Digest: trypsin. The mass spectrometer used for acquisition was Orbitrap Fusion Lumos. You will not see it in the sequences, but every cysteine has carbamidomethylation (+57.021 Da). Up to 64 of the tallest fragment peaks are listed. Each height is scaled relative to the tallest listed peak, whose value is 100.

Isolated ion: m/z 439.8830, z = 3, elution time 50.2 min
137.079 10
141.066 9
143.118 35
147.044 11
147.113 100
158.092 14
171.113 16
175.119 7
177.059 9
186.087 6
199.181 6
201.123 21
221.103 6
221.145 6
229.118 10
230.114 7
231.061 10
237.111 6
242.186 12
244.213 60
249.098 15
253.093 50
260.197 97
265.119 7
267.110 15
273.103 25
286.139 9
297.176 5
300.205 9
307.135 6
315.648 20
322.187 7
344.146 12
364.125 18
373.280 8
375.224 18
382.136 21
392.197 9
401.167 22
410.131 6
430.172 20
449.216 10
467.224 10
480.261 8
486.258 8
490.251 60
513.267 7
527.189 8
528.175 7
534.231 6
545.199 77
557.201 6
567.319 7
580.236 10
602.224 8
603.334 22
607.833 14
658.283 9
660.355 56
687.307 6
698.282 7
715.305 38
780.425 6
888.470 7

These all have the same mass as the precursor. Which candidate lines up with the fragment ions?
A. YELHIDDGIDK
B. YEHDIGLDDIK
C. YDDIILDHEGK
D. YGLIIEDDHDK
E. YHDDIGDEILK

YEHDIGLDDIK, listed as B. Totals of matched b and y ions: 3 for A, 13 for B, 1 for C, 1 for D and 3 for E.

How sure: 99%
Ion assignments:
143.12: internal-IG-CO
147.11: y(1)
171.11: internal-IG
201.12: internal-DI-CO
229.12: internal-DI
231.06: internal-DD
242.19: y(2)-H2O
249.10: internal-EH-H2O
253.09: internal-HD
260.20: y(2)
265.12: a(2)
267.11: internal-EH
273.10: b(4)++
286.14: internal-DIG
344.15: internal-LDD
364.13: internal-EHD-H2O
375.22: y(3)
382.14: internal-EHD
401.17: internal-GLDD
430.17: b(3)
490.25: y(4)
513.27: y(9)++
527.19: b(4)-H2O
545.20: b(4)
603.33: y(5)
658.28: b(5)
660.36: y(6)
687.31: a(6)
715.31: b(6)
888.47: y(8)